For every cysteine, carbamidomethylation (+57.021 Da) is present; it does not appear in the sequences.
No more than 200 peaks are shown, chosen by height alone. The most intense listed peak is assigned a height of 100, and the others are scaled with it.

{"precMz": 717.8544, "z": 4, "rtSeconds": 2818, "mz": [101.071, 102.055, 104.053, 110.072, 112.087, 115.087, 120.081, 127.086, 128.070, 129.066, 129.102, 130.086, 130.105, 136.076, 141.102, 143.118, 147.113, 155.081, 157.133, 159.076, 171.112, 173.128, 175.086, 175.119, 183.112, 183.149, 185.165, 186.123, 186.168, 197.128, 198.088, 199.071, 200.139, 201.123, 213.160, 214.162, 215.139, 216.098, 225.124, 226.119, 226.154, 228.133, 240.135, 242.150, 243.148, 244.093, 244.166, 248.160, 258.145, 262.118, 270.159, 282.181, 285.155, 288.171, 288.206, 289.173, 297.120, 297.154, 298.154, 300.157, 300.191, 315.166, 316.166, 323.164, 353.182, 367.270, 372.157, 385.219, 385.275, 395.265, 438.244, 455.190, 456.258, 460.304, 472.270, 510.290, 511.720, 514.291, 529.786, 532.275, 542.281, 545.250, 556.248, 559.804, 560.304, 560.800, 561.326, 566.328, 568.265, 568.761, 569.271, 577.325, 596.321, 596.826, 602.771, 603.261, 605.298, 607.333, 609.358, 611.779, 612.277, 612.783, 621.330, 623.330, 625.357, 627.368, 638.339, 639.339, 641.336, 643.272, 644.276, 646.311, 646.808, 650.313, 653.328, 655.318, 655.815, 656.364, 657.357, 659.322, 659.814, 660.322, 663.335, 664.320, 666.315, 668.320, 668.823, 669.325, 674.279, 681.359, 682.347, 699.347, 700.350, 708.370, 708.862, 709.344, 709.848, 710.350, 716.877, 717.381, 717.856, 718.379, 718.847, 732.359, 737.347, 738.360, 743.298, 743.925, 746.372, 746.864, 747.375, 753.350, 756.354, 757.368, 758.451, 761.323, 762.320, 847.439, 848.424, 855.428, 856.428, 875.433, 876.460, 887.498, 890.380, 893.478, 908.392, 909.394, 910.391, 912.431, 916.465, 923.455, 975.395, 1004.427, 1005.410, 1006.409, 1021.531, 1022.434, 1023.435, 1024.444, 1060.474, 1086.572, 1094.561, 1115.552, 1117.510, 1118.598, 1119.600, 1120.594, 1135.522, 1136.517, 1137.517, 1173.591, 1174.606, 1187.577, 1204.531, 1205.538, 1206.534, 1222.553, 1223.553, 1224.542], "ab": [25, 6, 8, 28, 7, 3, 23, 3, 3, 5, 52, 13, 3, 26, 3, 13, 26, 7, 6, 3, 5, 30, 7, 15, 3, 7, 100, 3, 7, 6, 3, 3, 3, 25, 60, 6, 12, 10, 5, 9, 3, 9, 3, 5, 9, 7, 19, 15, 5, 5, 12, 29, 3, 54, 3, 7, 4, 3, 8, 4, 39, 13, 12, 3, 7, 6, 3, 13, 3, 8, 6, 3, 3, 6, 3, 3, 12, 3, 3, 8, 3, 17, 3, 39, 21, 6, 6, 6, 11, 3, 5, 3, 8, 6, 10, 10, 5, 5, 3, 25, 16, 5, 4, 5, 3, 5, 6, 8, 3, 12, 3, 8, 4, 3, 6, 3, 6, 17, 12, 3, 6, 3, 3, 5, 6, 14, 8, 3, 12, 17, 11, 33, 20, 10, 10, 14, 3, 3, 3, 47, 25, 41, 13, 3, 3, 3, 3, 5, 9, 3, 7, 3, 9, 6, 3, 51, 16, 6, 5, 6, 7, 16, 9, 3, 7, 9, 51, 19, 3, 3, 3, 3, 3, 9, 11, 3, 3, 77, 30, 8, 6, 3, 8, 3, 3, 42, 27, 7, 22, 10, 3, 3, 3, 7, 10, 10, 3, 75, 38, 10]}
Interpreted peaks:
147.113	y1 +K
248.160	y2 +T
385.219	y3 +H
545.250	y4 +C
761.323	y6 +SE
908.392	y7 +F
1022.434	y8 +N
511.720	y8^2
1135.522	y9 +L
568.265	y9^2
1222.553	y10 +S
611.779	y10^2
668.320	y11^2 +L
129.102	y1-18
130.086	y1-17
372.157	y6-18^2
890.380	y7-18
1004.427	y8-18
1005.410	y8-17
1117.510	y9-18
1204.531	y10-18
602.771	y10-18^2
603.261	y10-17^2
659.322	y11-18^2
659.814	y11-17^2
709.344	y12-17^2
282.181	int. VLS-18
297.154	int. SLN-18
300.191	int. VLS
315.166	int. SLN
101.071	immonium Q
102.055	immonium E
110.072	immonium H
120.081	immonium F
136.076	immonium Y
130.105	y1-18+i
612.277	y10^2+i
612.783	y10^2+2i
668.823	y11^2+i
669.325	y11^2+2i
709.848	y12-17^2+i
710.350	y12-17^2+2i
762.320	y6+i
909.394	y7+i
910.391	y7+2i
1006.409	y8-17+i
1023.435	y8+i
1024.444	y8+2i
1136.517	y9+i
1137.517	y9+2i
1205.538	y10-18+i
1206.534	y10-18+2i
1223.553	y10+i
Peptide matches:
1) (ac)-EAVYGQNDIHHKVLSLNFSECHTK | 90%
Monoisotopic mass: 2867.3661 Da; Mass error: +7.8 ppm; Cleavages seen: 10 of 23; Measured neutral mass: 2867.388 Da

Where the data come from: This sample is of Homo sapiens origin. Experimental condition: material: liver tissue; method: LC-MS/MS, Q Exactive HF. Ions fragmented via HCD.